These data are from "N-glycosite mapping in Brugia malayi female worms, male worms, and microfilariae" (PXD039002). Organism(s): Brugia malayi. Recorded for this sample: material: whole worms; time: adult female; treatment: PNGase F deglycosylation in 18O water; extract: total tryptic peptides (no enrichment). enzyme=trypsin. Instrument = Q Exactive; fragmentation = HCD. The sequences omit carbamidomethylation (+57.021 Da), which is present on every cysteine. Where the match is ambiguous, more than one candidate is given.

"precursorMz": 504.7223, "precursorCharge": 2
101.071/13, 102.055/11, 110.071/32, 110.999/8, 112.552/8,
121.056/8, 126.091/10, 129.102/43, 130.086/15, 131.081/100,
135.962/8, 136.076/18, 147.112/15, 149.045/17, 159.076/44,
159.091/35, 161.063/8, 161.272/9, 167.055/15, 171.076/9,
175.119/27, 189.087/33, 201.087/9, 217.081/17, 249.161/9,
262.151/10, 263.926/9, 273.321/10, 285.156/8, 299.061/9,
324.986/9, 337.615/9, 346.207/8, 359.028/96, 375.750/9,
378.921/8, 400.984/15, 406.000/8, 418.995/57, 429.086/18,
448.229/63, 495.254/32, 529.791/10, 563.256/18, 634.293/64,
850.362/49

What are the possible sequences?
1. SASEADWSR: very high

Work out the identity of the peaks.
102.055,Imm-E
131.081,a2
159.076,b2
159.091,Imm-W
175.119,y1
262.151,y2
448.229,y3
563.256,y4
634.293,y5
850.362,y7

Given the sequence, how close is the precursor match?
Error in ppm: -0.8 (calculated m/z 504.7227).

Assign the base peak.
m/z: 131.081 | Ion: a2 | Description: the first 2 residues (SA), charge 1+, minus CO

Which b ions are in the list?
b2.

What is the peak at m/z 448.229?
Ion y3 is the peak at m/z 448.229: the last 3 residues (WSR), charge 1+.